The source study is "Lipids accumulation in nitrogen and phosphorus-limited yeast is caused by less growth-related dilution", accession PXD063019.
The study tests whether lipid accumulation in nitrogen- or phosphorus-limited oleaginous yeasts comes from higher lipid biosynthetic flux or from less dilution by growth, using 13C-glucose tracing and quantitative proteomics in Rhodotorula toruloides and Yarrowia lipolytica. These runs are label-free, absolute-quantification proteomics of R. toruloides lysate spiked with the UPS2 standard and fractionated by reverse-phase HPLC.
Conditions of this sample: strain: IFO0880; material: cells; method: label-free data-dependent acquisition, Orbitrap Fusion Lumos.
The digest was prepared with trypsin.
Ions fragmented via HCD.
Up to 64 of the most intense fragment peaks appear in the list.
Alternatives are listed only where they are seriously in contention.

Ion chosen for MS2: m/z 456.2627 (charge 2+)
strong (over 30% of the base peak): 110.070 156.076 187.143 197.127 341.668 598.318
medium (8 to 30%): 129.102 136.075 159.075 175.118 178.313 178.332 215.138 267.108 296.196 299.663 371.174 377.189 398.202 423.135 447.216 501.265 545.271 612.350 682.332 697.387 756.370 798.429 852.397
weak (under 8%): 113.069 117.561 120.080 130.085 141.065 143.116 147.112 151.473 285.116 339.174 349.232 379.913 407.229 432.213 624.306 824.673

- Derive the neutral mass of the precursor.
  Neutral mass = 2 × (m/z − 1.00728) = 910.511 Da.

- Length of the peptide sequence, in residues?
  It has 8 residues.

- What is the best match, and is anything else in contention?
  #1 ITVPPEQK 99%

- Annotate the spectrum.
  129.102 (y1-H2O) | 130.085 (y1-NH3) | 147.112 (y1) | 187.143 (a2) | 197.127 (b2-H2O) | 215.138 (b2) | 296.196 (b3-H2O) | 299.663 (y5^2) | 501.265 (y4) | 598.318 (y5) | 697.387 (y6) | 798.429 (y7)

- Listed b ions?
  b2.

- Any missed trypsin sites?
  Zero.

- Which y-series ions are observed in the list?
  y1, y4, y5, y6 and y7.